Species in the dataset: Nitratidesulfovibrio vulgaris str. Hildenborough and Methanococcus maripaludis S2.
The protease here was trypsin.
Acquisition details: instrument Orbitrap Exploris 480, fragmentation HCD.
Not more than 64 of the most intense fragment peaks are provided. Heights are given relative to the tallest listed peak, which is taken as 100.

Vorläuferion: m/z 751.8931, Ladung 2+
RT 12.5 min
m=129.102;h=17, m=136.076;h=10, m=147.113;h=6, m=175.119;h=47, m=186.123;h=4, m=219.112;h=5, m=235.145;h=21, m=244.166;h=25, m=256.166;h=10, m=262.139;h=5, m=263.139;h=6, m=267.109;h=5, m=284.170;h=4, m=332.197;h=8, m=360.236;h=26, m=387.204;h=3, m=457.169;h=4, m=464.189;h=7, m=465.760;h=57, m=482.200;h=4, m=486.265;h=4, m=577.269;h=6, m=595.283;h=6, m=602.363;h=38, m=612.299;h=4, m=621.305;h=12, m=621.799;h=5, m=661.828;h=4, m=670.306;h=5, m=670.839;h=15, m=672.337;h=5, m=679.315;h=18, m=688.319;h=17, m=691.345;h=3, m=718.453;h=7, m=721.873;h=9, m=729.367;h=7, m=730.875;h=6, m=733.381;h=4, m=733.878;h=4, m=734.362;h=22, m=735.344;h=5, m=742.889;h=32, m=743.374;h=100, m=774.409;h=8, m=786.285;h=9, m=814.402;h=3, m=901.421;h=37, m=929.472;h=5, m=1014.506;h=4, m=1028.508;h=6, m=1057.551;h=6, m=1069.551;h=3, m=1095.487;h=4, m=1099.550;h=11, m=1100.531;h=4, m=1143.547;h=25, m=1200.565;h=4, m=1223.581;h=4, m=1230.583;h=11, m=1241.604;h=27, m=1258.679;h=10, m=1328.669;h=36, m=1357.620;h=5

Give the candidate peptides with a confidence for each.
AAIMADRGDLEGKR
Est. probability: 99%

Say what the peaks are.
175.12 = y1; 186.12 = int GK; 256.17 = b3; 360.24 = y3; 387.20 = b4; 465.76 = y8 2+; 602.36 = y5; 672.34 = y12-NH3 2+; 729.37 = b7; 742.89 = p-H2O 2+; 743.37 = p-NH3 2+; 774.41 = y7; 901.42 = b9; 1014.51 = b10; 1028.51 = y9-NH3; 1099.55 = y10-NH3; 1143.55 = b11; 1200.57 = b12; 1230.58 = y11-NH3; 1328.67 = b13

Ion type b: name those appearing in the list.
b3, b4, b7, b9, b10, b11, b12 and b13.

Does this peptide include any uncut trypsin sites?
2, namely after R7 and K13.